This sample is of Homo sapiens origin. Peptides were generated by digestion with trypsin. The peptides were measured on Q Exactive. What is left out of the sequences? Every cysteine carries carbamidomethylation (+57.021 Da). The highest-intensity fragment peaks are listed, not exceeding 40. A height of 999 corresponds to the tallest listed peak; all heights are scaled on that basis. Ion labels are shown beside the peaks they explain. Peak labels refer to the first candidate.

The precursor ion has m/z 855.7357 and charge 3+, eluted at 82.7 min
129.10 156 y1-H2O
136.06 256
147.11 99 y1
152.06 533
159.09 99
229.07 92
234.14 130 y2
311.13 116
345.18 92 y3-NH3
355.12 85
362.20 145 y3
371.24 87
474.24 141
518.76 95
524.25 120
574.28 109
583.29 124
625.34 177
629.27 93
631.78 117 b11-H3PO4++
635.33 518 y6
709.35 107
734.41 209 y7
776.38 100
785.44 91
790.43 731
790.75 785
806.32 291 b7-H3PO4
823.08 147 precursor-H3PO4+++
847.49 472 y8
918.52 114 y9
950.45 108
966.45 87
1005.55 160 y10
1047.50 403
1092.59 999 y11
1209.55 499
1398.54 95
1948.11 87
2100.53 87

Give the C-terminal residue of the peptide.
Lysine [K].

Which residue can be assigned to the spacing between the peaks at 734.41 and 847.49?
Delta = 113.08; match: leucine or isoleucine (L/I) (residue mass 113.08).

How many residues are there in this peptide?
23 residues long.

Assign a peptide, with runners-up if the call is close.
1) S[Phospho]RGVS[Phospho]QEKEAQISSAIVSSVQSK (confidence 0.99)

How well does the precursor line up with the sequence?
Theoretical m/z 855.7368; mass error -1.2 ppm.

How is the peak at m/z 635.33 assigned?
The peak at m/z 635.33 belongs to y6, i.e. the last 6 residues (SSVQSK), charge 1+.

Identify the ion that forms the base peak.
m/z 1092.59: y11, the last 11 residues (SSAIVSSVQSK), charge 1+.